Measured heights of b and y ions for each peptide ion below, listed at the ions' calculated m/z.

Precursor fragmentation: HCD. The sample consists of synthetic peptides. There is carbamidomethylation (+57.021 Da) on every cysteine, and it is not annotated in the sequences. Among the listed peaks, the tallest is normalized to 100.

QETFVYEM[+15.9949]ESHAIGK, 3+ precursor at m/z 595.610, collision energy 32
147.113=33% y1
204.134=100% y2
258.108=21% b2
317.218=18% y3
359.156=4% b3
388.255=27% y4
444.716=8% y8^2
509.237=20% y9^2
525.314=17% y5
590.769=72% y10^2
612.346=26% y6
640.303=31% y11^2
713.837=8% y12^2
741.389=26% y7
888.424=32% y8
1017.467=29% y9
1180.530=24% y10

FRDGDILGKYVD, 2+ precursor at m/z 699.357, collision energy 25
233.113=4% y2
304.177=2% b2
396.177=9% y3
419.204=4% b3
501.772=13% b9^2
524.271=2% y4
581.293=11% y5
583.304=85% b10^2
591.252=15% b5
632.838=100% b11^2
694.377=6% y6
704.336=15% b6
807.461=5% y7
817.420=40% b7
874.442=23% b8
979.509=4% y9
1002.537=46% b9
1165.600=5% b10

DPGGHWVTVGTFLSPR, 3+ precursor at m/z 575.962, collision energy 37
175.119=57% y1
213.087=10% b2
272.172=17% y2
359.204=57% y3
464.189=22% b5
472.288=100% y4
619.356=48% y5
650.268=30% b6
720.404=26% y6
749.337=20% b7
777.425=93% y7
850.384=31% b8
876.494=22% y8
977.541=11% y9

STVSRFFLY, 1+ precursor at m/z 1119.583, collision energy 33
189.087=7% b2
288.155=14% b3
295.165=13% y2
375.187=13% b4
531.289=100% b5
678.357=23% b6
745.403=12% y5
825.425=37% b7
832.435=17% y6
931.504=13% y7
938.509=87% b8

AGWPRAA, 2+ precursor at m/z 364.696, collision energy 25
129.066=3% b2
161.092=1% y2
207.627=2% y4^2
300.666=3% y5^2
315.145=4% b3
317.193=2% y3
320.172=1% b6^2
414.246=100% y4
568.299=1% b5
600.325=9% y5
657.347=13% y6

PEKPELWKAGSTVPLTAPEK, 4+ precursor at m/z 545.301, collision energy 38
147.113=20% y1
227.103=55% b2
276.155=8% y2
355.198=27% b3
373.208=100% y3
378.219=43% y7^2
440.732=2% b7^2
444.245=20% y4
452.250=1% b4
540.298=3% b9^2
545.293=63% y5
568.809=3% b10^2
581.293=4% b5
612.325=2% b11^2
658.377=25% y6
662.848=6% b12^2
694.377=9% b6
694.381=9% y19^3
712.383=5% b13^2
755.430=43% y7
880.456=11% b7
1008.551=3% b8

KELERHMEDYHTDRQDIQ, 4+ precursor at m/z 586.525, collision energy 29
147.076=100% y1
258.145=4% b2
260.160=6% y2
328.690=5% b5^2
490.226=10% b11^3
506.744=4% y8^2
584.774=72% b9^2
588.276=29% y9^2
658.290=6% y15^3
666.306=18% b10^2
695.313=78% b16^3
695.985=71% y16^3
733.008=36% b17^3
734.836=5% b11^2
738.999=29% y17^3
875.422=16% y7